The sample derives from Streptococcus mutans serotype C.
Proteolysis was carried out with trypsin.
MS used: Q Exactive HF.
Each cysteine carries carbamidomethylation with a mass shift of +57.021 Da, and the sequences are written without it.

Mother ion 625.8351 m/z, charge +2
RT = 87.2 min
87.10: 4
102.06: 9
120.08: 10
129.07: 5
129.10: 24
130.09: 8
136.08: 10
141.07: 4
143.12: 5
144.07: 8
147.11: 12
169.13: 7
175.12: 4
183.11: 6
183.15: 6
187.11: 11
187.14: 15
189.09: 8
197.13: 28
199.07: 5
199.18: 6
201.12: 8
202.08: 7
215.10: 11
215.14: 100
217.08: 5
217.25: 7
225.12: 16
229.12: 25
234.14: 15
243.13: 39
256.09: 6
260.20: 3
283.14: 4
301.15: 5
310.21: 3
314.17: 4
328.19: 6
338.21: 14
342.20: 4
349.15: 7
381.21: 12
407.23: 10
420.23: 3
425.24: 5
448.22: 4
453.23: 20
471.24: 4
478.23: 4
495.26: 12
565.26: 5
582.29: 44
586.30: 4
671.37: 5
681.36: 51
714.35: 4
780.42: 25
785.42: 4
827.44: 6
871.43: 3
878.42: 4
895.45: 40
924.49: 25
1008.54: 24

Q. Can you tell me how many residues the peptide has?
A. 11 residues.

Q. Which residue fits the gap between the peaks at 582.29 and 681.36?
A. The gap equals 99.07 and corresponds to valine (V), which has a residue mass of 99.07.

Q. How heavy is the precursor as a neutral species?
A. 1249.656 Da, from (m/z − 1.00728) × 2.

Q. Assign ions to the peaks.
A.
m/z 147.11: y1
m/z 234.14: y2
m/z 381.21: y3
m/z 495.26: y4
m/z 582.29: y5
m/z 681.36: y6
m/z 780.42: y7
m/z 895.45: y8
m/z 1008.54: y9
m/z 243.13: b2
m/z 471.24: b4
m/z 129.10: y1-H2O
m/z 130.09: y1-NH3
m/z 478.23: y4-NH3
m/z 565.26: y5-NH3
m/z 878.42: y8-NH3
m/z 225.12: b2-H2O
m/z 338.21: b3-H2O
m/z 453.23: b4-H2O
m/z 102.06: a1
m/z 215.14: a2
m/z 187.11: internal VS
m/z 201.12: internal LD-CO
m/z 202.08: internal SN
m/z 229.12: internal LD
m/z 283.14: internal VSN-H2O
m/z 301.15: internal VSN
m/z 314.17: internal DVV
m/z 328.19: internal LDV
m/z 342.20: internal LLD
m/z 349.15: internal SNF
m/z 448.22: internal VSNF
m/z 120.08: immonium F

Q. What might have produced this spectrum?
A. ELLDVVSNFSK
Probability correct: 0.99
Alternatives: none in contention

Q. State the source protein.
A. CRISPR-associated endonuclease Cas9 (cas9, Q8DTE3), residues 1245 to 1255.

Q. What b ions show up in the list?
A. b2 and b4.

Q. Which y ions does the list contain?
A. y1, y2, y3, y4, y5, y6, y7, y8 and y9.

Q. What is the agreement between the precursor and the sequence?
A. Using the theoretical m/z of 625.8350, one obtains an error of +0.2 ppm.